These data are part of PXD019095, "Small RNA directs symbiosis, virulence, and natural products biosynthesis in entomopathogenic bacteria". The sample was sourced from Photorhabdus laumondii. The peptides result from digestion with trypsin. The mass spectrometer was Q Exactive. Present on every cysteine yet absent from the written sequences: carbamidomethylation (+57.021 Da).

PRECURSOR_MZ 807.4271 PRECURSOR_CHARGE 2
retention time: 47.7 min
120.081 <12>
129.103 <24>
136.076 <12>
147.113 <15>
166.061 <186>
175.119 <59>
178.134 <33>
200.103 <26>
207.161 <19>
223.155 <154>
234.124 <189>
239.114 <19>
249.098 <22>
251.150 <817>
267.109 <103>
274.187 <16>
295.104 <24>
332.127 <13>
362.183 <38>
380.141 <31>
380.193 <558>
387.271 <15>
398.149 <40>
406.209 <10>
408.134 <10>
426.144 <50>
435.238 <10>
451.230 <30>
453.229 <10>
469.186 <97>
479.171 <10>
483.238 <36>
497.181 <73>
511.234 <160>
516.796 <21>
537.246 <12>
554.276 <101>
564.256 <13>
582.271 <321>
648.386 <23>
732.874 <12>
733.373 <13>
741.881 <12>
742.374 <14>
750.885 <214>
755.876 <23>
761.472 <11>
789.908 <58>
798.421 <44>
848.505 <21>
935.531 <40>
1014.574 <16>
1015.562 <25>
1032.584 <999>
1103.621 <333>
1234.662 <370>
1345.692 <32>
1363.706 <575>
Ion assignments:
m/z 175.119: y1 +R
m/z 274.187: y2 +V
m/z 387.271: y3 +I
m/z 648.386: y5 +NF
m/z 761.472: y6 +L
m/z 848.505: y7 +S
m/z 935.531: y8 +S
m/z 1032.584: y9 +P
m/z 516.796: y9^2+
m/z 1103.621: y10 +A
m/z 1234.662: y11 +M
m/z 1363.706: y12 +E
m/z 750.885: y13^2+ +H
m/z 251.150: b2 +LH
m/z 380.193: b3 +E
m/z 511.234: b4 +M
m/z 582.271: b5 +A
m/z 1014.574: y9-H2O
m/z 1015.562: y9-NH3
m/z 1345.692: y12-H2O
m/z 741.881: y13-H2O^2+
m/z 742.374: y13-NH3^2+
m/z 362.183: b3-H2O
m/z 564.256: b5-H2O
m/z 223.155: a2
m/z 483.238: a4
m/z 554.276: a5
m/z 798.421: p-H2O^2+
m/z 239.114: int. HE-CO
m/z 249.098: int. HE-H2O
m/z 267.109: int. HE
m/z 332.127: int. EMA
m/z 380.141: int. HEM-H2O
m/z 398.149: int. HEM
m/z 469.186: int. HEMA
m/z 120.081: imm F
Rank 1: LHEMAPSSLNFIVR
Probability: 0.99
Modifications: none; Calculated mass: 1612.8395 Da; Error: +0.1 ppm; Bond coverage: 12 of 13; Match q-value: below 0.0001; Species: Photorhabdus laumondii; Precursor neutral mass: 1612.840 Da; Order not fixed by the main ion series: N10-F11